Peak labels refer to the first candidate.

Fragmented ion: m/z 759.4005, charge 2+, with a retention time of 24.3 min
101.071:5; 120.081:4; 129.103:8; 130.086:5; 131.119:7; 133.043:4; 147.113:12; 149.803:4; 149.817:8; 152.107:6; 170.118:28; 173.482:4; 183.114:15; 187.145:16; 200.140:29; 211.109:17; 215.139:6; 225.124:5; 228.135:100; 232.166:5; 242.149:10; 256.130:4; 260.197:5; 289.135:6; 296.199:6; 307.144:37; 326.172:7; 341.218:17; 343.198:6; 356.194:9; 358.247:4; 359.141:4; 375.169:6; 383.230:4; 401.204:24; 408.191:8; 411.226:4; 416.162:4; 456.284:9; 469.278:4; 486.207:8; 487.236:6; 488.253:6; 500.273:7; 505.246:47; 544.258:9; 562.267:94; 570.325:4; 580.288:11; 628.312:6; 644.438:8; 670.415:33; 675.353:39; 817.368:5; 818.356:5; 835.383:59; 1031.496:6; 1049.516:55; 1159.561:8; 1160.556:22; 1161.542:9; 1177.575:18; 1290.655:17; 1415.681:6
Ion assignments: y1 147.113, y2 307.144, y3 408.191, y4 505.246, y5 562.267, y6 675.353, y7 835.383, y8 1049.516, y9 1177.575, y10 1290.655, b2 228.135, b3 341.218, b4 469.278, y1-H2O 129.103, y1-NH3 130.086, y2-H2O 289.135, y4-H2O 487.236, y5-H2O 544.258, y7-H2O 817.368, y7-NH3 818.356, y8-H2O 1031.496, y9-H2O 1159.561, y9-NH3 1160.556, y9-H2O²⁺ 580.288, b2-NH3 211.109, a2 200.140, int. LQ 242.149, int. GPT 256.130, int. QK[+86.0368] 343.198, int. NLQ 356.194, int. PTC[+57.0215] 359.141, int. K[+86.0368]C[+57.0215] 375.169, int. GPTC[+57.0215] 416.162, int. LQK[+86.0368] 456.284, int. K[+86.0368]C[+57.0215]L 488.253, int. NLQK[+86.0368] 570.325, imm. Q 101.071, imm. C(cam) 133.043
Call: INLQK[+86.0368]C[+57.0215]LGPTC[+57.0215]K
Match probability: 0.90
Modified residues: hydroxyisobutyrylation on K5, carbamidomethylation on C6 and carbamidomethylation on C11 | Calculated mass: 1516.7742 Da | Explained intensity: 75% | Source protein: Beta-adducin (Add2, Q9QYB8) | Observed mass: 1516.786 Da

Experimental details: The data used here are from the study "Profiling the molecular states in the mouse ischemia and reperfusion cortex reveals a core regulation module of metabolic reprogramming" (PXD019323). Biological source: Mus musculus. Digestion: trypsin. MS2 spectra: HCD, acquired on Q Exactive Plus.